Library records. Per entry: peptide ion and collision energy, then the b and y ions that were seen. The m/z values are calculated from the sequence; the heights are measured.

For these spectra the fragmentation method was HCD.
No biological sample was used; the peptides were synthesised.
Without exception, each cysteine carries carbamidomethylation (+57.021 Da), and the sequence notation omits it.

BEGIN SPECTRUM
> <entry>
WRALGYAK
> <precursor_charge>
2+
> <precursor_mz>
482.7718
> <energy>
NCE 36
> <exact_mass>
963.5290
     Ion m/z       height   annotation
--------------------------------------
     147.113           89         y(1)
     218.150           49         y(2)
     343.188           17         b(2)
     381.213            6         y(3)
     414.225            8         b(3)
     438.235            7         y(4)
     527.309           10         b(4)
     551.319            2         y(5)
     584.330           87         b(5)
     622.356            7         y(6)
     747.394          100         b(6)
     778.457            4         y(7)
     818.431           38         b(7)
END SPECTRUM

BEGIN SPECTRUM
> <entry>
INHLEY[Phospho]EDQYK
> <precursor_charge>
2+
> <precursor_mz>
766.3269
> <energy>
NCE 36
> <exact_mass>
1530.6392
     Ion m/z       height   annotation
--------------------------------------
     147.113           55         y(1)
     228.134            8         b(2)
     304.164            8      b(5)^2+
     310.176           55         y(2)
     365.193          100         b(3)
     438.235           23         y(3)
     478.277           17         b(4)
     490.200            3      b(7)^2+
     547.713            4      b(8)^2+
     553.262           22         y(4)
     607.320           16         b(5)
     652.763           38      y(9)^2+
     682.304            7         y(5)
     709.785            7     y(10)^2+
     850.349           11         b(6)
     925.334           23         y(6)
     979.392            9         b(7)
    1054.376           43         y(7)
    1094.419           11         b(8)
    1167.461           50         y(8)
    1222.478            3         b(9)
    1304.520            4         y(9)
END SPECTRUM

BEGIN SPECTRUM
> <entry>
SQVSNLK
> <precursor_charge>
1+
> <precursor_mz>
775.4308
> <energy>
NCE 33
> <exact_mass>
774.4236
     Ion m/z       height   annotation
--------------------------------------
     147.113           15         y(1)
     216.098          100         b(2)
     260.197           19         y(2)
     315.166           44         b(3)
     374.240           30         y(3)
     402.198           12         b(4)
     461.272           61         y(4)
     516.241           14         b(5)
     560.340           34         y(5)
     629.325           25         b(6)
     688.399            4         y(6)
END SPECTRUM

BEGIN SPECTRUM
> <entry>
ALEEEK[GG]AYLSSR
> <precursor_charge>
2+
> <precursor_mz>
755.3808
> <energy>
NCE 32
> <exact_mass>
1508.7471
     Ion m/z       height   annotation
--------------------------------------
     175.119            7         y(1)
     185.128           40         b(2)
     262.151           12         y(2)
     314.171           16         b(3)
     349.183           48         y(3)
     443.214           10         b(4)
     462.267           42         y(4)
     469.756            6      y(7)^2+
     534.278            3      y(8)^2+
     572.256            7         b(5)
     598.799            3      y(9)^2+
     625.330           64         y(5)
     663.320            6     y(10)^2+
     696.367          100         y(6)
     719.862            3     y(11)^2+
     814.394            7         b(6)
     885.431            5         b(7)
     938.505           56         y(7)
    1048.495            4         b(8)
    1067.548           47         y(8)
    1161.579            4         b(9)
    1196.591           51         y(9)
    1325.633           36        y(10)
END SPECTRUM

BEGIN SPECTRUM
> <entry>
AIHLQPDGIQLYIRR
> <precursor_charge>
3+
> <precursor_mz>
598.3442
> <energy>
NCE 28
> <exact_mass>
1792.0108
     Ion m/z       height   annotation
--------------------------------------
     175.119            6         y(1)
     322.187           48         b(3)
     435.271           15         b(4)
     509.811           39      y(8)^2+
     563.330           18         b(5)
     567.325            3      y(9)^2+
     615.851           79     y(10)^2+
     679.881           61     y(11)^2+
     736.423          100     y(12)^2+
     775.410            3         b(7)
     804.952           36     y(13)^2+
END SPECTRUM

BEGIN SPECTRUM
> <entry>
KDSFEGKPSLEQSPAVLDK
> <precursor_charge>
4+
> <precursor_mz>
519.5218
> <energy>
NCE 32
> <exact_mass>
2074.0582
     Ion m/z       height   annotation
--------------------------------------
     147.113           21         y(1)
     244.129           13         b(2)
     262.140           24         y(2)
     297.152            2      b(8)^3+
     321.695           69      y(6)^2+
     331.161            4         b(3)
     365.211            5      y(7)^2+
     375.224           40         y(3)
     429.240            2      y(8)^2+
     474.292           31         y(4)
     478.230           11         b(4)
     478.568            3     b(13)^3+
     488.740           11      b(9)^2+
     545.282           20     b(10)^2+
     545.329           19         y(5)
     607.272           20         b(5)
     609.804           36     b(11)^2+
     611.319            2     y(17)^3+
     642.382          100         y(6)
     673.833           15     b(12)^2+
     717.349            8     b(13)^2+
     729.414           28         y(7)
     792.389           18         b(7)
     799.425            2     y(15)^2+
     801.394            3     b(15)^2+
     857.473            4         y(8)
    1218.600            3        b(11)
END SPECTRUM

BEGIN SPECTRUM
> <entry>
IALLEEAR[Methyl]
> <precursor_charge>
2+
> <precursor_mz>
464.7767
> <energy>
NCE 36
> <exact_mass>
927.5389
     Ion m/z       height   annotation
--------------------------------------
     185.128           96         b(2)
     189.135           32         y(1)
     260.172           60         y(2)
     298.213           17         b(3)
     316.174            2      y(5)^2+
     389.214           32         y(3)
     518.257           88         y(4)
     631.341          100         y(5)
     744.425           86         y(6)
     815.462           64         y(7)
END SPECTRUM

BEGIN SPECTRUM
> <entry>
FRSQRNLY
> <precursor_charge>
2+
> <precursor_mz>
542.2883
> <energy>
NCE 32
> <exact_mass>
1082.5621
     Ion m/z       height   annotation
--------------------------------------
     182.081           38         y(1)
     295.165           10         y(2)
     304.177           20         b(2)
     338.188           36      b(5)^2+
     391.209            9         b(3)
     395.209           56      b(6)^2+
     451.751           35      b(7)^2+
     468.754           16      y(7)^2+
     519.267           12         b(4)
     565.309           10         y(4)
     675.369            7         b(5)
     693.368           18         y(5)
     780.400          100         y(6)
END SPECTRUM

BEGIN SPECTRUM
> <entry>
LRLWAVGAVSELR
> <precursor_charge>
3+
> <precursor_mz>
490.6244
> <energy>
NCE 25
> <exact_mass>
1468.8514
     Ion m/z       height   annotation
--------------------------------------
     175.119            3         y(1)
     252.642            2      y(4)^2+
     288.203           11         y(2)
     302.177           18      y(5)^2+
     320.700            5      b(5)^2+
     337.695            1      y(6)^2+
     366.206            3      y(7)^2+
     370.234            6      b(6)^2+
     398.745            9      b(7)^2+
     415.740            3      y(8)^2+
     417.246           13         y(3)
     434.264           11      b(8)^2+
     483.798            1      b(9)^2+
     504.278          100         y(4)
     527.314            3     b(10)^2+
     569.356            4         b(4)
     603.346           47         y(5)
     640.393           63         b(5)
     674.383           13         y(6)
     731.405           73         y(7)
     739.461           31         b(6)
     796.483           24         b(7)
     830.473            4         y(8)
     867.520           42         b(8)
     966.588            2         b(9)
END SPECTRUM

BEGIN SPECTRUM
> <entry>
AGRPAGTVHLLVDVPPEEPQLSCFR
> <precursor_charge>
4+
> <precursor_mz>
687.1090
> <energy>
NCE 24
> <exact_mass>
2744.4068
     Ion m/z       height   annotation
--------------------------------------
     175.119            4         y(1)
     285.167            1         b(3)
     322.187            1         y(2)
     424.230            2      b(9)^2+
     454.226          100      y(7)^2+
     480.772            8     b(10)^2+
     482.218            4         y(3)
     495.284            5     b(15)^3+
     518.748            3      y(8)^2+
     569.250           23         y(4)
     586.849            9     b(12)^2+
     613.664            2     b(18)^3+
     631.795            1     y(10)^2+
     644.362           63     b(13)^2+
     679.347            1     y(17)^3+
     680.322           25     y(11)^2+
     682.334           25         y(5)
     693.896           97     b(14)^2+
     710.394            2         b(8)
     726.395            2     b(21)^3+
     742.423           13     b(15)^2+
     755.406            1     b(22)^3+
     810.393            8         y(6)
     836.904            8     y(14)^2+
     847.453            2         b(9)
     855.470           15     b(17)^2+
     893.446            1     y(15)^2+
     907.445           44         y(7)
     919.992           51     b(18)^2+
     960.537            3        b(10)
    1032.547            2     b(20)^2+
    1036.488            5         y(8)
    1118.575            2     y(19)^2+
    1165.531            2         y(9)
    1262.583            6        y(10)
    1287.717            3        b(13)
    1386.785           17        b(14)
END SPECTRUM

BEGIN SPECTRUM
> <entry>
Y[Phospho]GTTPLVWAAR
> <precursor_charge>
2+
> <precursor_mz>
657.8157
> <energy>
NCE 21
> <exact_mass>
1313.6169
     Ion m/z       height   annotation
--------------------------------------
     175.119            5         y(1)
     246.156            5         y(2)
     301.058            3         b(2)
     317.193           20         y(3)
     402.106           13         b(3)
     406.742            8      y(7)^2+
     457.266            9      y(8)^2+
     503.154           17         b(4)
     503.272           47         y(4)
     602.341            9         y(5)
     713.291            3         b(6)
     715.425            3         y(6)
     812.478          100         y(7)
     913.525           14         y(8)
     998.438            8         b(8)
    1014.573            2         y(9)
    1069.475            3         b(9)
    1140.513            2        b(10)
END SPECTRUM

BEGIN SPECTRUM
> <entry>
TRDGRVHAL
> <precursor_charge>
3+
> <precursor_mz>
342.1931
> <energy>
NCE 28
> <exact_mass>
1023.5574
     Ion m/z       height   annotation
--------------------------------------
     132.102           18         y(1)
     203.139           11         y(2)
     258.156            7         b(2)
     293.656           17      b(5)^2+
     326.698            6      y(6)^2+
     343.191            7      b(6)^2+
     373.183           21         b(3)
     384.212            3      y(7)^2+
     411.720          100      b(7)^2+
     447.239           18      b(8)^2+
     652.389            2         y(6)
     685.374            3         b(6)
END SPECTRUM

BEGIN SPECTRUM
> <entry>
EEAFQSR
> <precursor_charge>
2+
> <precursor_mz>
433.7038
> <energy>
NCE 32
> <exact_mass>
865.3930
     Ion m/z       height   annotation
--------------------------------------
     175.119           23         y(1)
     259.092           11         b(2)
     262.151           55         y(2)
     269.143            9      y(4)^2+
     330.130            1         b(3)
     390.210           95         y(3)
     537.278           72         y(4)
     608.315          100         y(5)
     737.358            8         y(6)
END SPECTRUM

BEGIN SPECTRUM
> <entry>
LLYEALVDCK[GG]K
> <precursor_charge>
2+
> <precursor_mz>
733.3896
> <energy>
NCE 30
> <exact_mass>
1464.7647
     Ion m/z       height   annotation
--------------------------------------
     147.113            6         y(1)
     227.175           68         b(2)
     382.192            1      y(5)^2+
     389.251           16         y(2)
     390.239           19         b(3)
     474.253            7      y(7)^2+
     519.281           13         b(4)
     538.774            3      y(8)^2+
     549.281           37         y(3)
     590.318           22         b(5)
     620.306           30      y(9)^2+
     664.308           88         y(4)
     676.848            8     y(10)^2+
     703.403           10         b(6)
     763.377          100         y(5)
     802.471            2         b(7)
     876.461           81         y(6)
     917.498            1         b(8)
     947.498           98         y(7)
    1076.541           58         y(8)
    1077.529           19         b(9)
    1239.604           70         y(9)
    1352.688            4        y(10)
END SPECTRUM